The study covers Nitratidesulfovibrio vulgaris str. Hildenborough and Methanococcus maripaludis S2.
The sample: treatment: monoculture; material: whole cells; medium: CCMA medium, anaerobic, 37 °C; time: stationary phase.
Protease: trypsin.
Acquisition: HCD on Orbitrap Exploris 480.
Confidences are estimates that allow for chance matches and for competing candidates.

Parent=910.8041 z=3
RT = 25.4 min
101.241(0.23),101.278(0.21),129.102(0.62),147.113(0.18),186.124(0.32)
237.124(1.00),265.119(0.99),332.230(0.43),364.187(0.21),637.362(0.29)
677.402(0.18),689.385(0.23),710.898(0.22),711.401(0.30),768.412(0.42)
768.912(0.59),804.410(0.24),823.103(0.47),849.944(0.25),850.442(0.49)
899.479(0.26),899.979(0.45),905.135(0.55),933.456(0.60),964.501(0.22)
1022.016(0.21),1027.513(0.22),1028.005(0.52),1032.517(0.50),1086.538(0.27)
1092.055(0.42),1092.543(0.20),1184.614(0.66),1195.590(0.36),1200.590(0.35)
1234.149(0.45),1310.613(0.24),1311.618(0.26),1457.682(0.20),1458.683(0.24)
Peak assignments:
129.10  y1-H2O
147.11  y1
186.12  int GK
237.12  a2
265.12  b2
332.23  y3
364.19  b3
637.36  b11++
677.40  b6
689.39  y6
710.90  b12++
711.40  b12++ isotope
768.41  b13++
768.91  b13++ isotope
804.41  y7
849.94  b14++
850.44  b14++ isotope
899.48  b15++
899.98  b15++ isotope
905.14  precursor-NH3+++
933.46  y8
1027.51  y17++
1032.52  y9
1195.59  y10
1310.61  y11
1311.62  y11 isotope
1457.68  y12
1458.68  y12 isotope
Proposed peptide: TYVGKKPEKLEFDYVEDEIDGKK
Conf.: 99%
Protein's organism: Methanococcus maripaludis
Order not shown by the fragments: T1-Y2, G4-K6, P7-E11, E18-D20, G21-K22